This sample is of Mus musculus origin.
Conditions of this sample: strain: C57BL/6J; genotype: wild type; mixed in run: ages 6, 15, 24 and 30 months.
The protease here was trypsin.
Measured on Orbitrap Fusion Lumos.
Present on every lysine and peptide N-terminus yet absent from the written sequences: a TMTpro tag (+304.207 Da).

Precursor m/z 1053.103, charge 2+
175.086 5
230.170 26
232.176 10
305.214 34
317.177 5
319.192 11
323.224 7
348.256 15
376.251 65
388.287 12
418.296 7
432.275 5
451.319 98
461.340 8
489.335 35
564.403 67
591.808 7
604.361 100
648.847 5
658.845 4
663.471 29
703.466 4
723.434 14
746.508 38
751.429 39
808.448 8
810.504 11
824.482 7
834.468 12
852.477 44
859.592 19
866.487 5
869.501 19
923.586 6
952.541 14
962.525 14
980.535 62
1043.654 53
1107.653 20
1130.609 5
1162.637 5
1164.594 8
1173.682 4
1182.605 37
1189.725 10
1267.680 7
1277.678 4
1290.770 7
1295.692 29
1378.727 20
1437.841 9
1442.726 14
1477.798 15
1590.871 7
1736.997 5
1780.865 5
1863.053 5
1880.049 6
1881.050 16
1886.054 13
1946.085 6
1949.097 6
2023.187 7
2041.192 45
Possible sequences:
1. ALDFTQW(+15.99)LM(+15.99)VLK [0.90]
Mods: oxidation on W7 and oxidation on M9 | Formula: C86[13C]14H159N17[15N]4O25S | Cleavages seen: 11 of 11 | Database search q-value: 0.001 | Protein: Sarcoplasmic/endoplasmic reticulum calcium ATPase 1 (Atp2a1, Q8R429) | Location: 961-972 | Precursor neutral mass: 2104.191 Da | Stretches of unproven order: none
Peak assignments:
175.086 5 ?
230.170 26 ?
232.176 10 ?
305.214 34 cleaved tag
317.177 5 ?
319.192 11 ?
323.224 7 ?
348.256 15 a1+
376.251 65 b1+
388.287 12 ?
418.296 7 ?
432.275 5 ?
451.319 98 y1+
461.340 8 a2+
489.335 35 b2+
564.403 67 y2+
591.808 7 ?
604.361 100 b3+
648.847 5 ?
658.845 4 ?
663.471 29 y3+
703.466 4 ?
723.434 14 a4+
746.508 38 y4-CH4SO+
751.429 39 b4+
808.448 8 ?
810.504 11 y4+
824.482 7 a5+
834.468 12 b5-H2O+
852.477 44 b5+
859.592 19 y5-CH4SO+
866.487 5 ?
869.501 19 ?
923.586 6 y5+
952.541 14 a6+
962.525 14 b6-H2O+
980.535 62 b6+
1043.654 53 ?
1107.653 20 ?
1130.609 5 ?
1162.637 5 ?
1164.594 8 b7-H2O+
1173.682 4 ?
1182.605 37 b7+
1189.725 10 y7-CH4SO+
1267.680 7 ?
1277.678 4 b8-H2O+
1290.770 7 y8-CH4SO+
1295.692 29 b8+
1378.727 20 b9-CH4SO+
1437.841 9 y9-CH4SO+
1442.726 14 b9+
1477.798 15 b10-CH4SO+
1590.871 7 b11-CH4SO+
1736.997 5 ?
1780.865 5 ?
1863.053 5 ?
1880.049 6 ?
1881.050 16 ?
1886.054 13 ?
1946.085 6 ?
1949.097 6 ?
2023.187 7 ?
2041.192 45 ?